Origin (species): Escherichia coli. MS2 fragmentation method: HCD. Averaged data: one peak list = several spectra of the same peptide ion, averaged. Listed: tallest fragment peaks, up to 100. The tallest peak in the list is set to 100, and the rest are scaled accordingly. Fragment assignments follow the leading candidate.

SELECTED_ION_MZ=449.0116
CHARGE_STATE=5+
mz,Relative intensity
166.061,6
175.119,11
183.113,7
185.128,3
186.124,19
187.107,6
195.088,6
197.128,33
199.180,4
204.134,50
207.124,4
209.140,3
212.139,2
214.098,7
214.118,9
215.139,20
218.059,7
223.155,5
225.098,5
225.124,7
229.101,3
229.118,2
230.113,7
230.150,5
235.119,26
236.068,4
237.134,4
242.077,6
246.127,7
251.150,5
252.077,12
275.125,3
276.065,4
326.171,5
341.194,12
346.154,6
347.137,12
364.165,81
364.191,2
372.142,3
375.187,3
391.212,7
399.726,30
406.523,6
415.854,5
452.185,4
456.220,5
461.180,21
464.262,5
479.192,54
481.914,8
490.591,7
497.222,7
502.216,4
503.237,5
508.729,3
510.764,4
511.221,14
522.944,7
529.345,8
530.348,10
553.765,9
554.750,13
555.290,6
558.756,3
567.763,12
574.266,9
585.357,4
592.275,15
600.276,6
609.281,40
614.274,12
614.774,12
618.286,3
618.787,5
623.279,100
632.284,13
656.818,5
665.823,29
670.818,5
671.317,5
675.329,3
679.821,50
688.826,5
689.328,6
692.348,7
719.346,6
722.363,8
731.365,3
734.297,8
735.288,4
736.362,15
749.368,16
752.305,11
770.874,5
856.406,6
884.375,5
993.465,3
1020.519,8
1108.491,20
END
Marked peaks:
* 204.13 = y2+
* 364.17 = y3+
* 479.19 = y4+
* 592.28 = y5+
* 752.31 = y6+
* 632.28 = b10++
* 688.83 = b11++
* 186.12 = y2-H2O+
* 187.11 = y2-NH3+
* 346.15 = y3-H2O+
* 347.14 = y3-NH3+
* 461.18 = y4-H2O+
* 574.27 = y5-H2O+
* 734.30 = y6-H2O+
* 225.12 = b2-H2O+
* 326.17 = b3-H2O+
* 719.35 = b6-H2O+
* 856.41 = b7-H2O+
* 993.47 = b8-H2O+
* 1108.49 = b9-H2O+
* 554.75 = b9-H2O++
* 623.28 = b10-H2O++
* 679.82 = b11-H2O++
* 736.36 = b12-H2O++
* 215.14 = a2+
* 218.06 = int. C[Carbamidomethyl]G
* 223.16 = int. HL-CO
* 229.12 = int. LD
* 230.11 = int. TQ
* 251.15 = int. HL
* 275.13 = int. HH
* 276.07 = int. DC[Carbamidomethyl]
* 503.24 = int. HDHL
* 689.33 = b11++ isotope
* 735.29 = y6-H2O+ isotope
Call: ELTQQHHHDHLIC[Carbamidomethyl]LDC[Carbamidomethyl]GK (99%)
PTMs: carbamidomethylation on C13 and carbamidomethylation on C16
Explained intensity: 53%
Cleavages seen: 7 of 17
Order taken from the database: E1-H10, G17-K18